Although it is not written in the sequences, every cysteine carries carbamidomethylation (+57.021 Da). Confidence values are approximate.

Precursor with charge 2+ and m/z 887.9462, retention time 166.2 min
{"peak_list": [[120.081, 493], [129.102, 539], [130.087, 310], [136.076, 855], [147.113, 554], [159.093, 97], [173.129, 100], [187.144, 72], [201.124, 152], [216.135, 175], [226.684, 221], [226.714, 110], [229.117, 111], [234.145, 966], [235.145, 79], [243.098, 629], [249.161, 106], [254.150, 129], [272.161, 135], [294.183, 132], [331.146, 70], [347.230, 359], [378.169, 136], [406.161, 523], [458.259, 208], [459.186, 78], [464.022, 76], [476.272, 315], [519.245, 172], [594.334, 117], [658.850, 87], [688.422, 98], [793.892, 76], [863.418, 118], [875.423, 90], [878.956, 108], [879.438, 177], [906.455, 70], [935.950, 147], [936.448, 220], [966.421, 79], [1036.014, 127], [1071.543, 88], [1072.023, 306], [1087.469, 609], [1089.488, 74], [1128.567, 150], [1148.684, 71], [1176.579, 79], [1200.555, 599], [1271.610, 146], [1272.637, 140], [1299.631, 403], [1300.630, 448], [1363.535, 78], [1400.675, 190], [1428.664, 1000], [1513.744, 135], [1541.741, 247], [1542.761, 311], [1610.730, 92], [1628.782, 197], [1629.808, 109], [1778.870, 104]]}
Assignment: [Gln->pyro-Glu]-QAFEELRDDLVELSK
ID confidence: high, 99%
Elemental formula: C78H123N19O28
Calculated mass: 1773.8785 Da
Bonds covered: 8 of 14
From protein: Pumilio homolog 3 (PUM3, Q15397)
Location: 197-211
Protein's organism: Homo sapiens
Measured neutral mass: 1773.878 Da
Residues whose order the peaks leave open: Q1-E4, L6-D9
Labelled peaks:
- 120.081: Imm-F
- 129.102: y1-H2O
- 130.087: y1-NH3
- 147.113: y1
- 173.129: int LS-CO
- 201.124: int LS
- 216.135: y2-H2O
- 229.117: int DL
- 234.145: y2
- 347.230: y3
- 406.161: int FEE
- 458.259: y4-H2O
- 459.186: b4
- 476.272: y4
- 519.245: int FEEL
- 594.334: y10 2+
- 658.850: y11 2+
- 688.422: y6
- 879.438: precursor-NH3 2+
- 1087.469: b9
- 1200.555: b10
- 1299.631: b11
- 1300.630: b11 isotope
- 1400.675: a12
- 1428.664: b12
- 1541.741: b13
- 1628.782: b14

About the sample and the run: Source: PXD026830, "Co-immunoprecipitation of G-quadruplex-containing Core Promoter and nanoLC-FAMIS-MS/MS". Taxonomy: Homo sapiens. The study asks how G-quadruplex structures in core promoter DNA influence transcription by identifying nuclear proteins that bind a biotin-labeled G4-forming core promoter DNA. Pull-downs with HEK293T nuclear extract were done with or without the G4-stabilizing ligand TMPyP4 (20 µM). Experimental condition: strain: HEK293T; material: nuclear extract; extract: pull-down with biotinylated G4-containing core promoter DNA; treatment: TMPyP4; dose: 20 µM. The digesting enzyme was trypsin. Recorded with HCD fragmentation (instrument: Orbitrap Exploris 480).